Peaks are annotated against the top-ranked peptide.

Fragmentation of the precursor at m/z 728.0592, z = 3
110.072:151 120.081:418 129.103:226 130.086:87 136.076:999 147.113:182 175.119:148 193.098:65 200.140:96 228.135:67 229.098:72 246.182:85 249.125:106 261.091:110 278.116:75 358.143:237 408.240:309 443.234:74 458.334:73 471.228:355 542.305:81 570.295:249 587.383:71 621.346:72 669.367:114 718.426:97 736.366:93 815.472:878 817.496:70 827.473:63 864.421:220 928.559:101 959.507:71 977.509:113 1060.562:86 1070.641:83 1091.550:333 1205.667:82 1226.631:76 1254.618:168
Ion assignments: 147.113 [y1 +K]; 246.182 [y2 +V]; 458.334 [y4 +LV]; 587.383 [y5 +E]; 718.426 [y6 +M]; 815.472 [y7 +P]; 408.240 [y7²⁺]; 928.559 [y8 +L]; 1205.667 [y11 +GGY]; 621.346 [b6]; 736.366 [b7 +D]; 864.421 [b8 +Q]; 977.509 [b9 +L]; 1091.550 [b11 +GG]; 1254.618 [b12 +Y]; 129.103 [y1-H2O]; 130.086 [y1-NH3]; 959.507 [b9-H2O]; 228.135 [internal LGG]; 261.091 [internal ME]; 278.116 [internal GGY]; 358.143 [internal PME]; 471.228 [internal LPME]; 570.295 [internal PMELV]; 669.367 [internal PMELVV]; 110.072 [H immonium]; 136.076 [Y immonium]
Plausible peptides:
* VSSPHIDQLGGYLPMELVVK (confidence 99%)
Modifications: none | Molecular formula: C99H160N24O29S | Precursor error: +2.5 ppm | Backbone bonds with an ion: 12 of 19 | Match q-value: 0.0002 | Observed mass: 2181.156 Da

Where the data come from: Enzyme: trypsin. For these spectra the fragmentation method was HCD.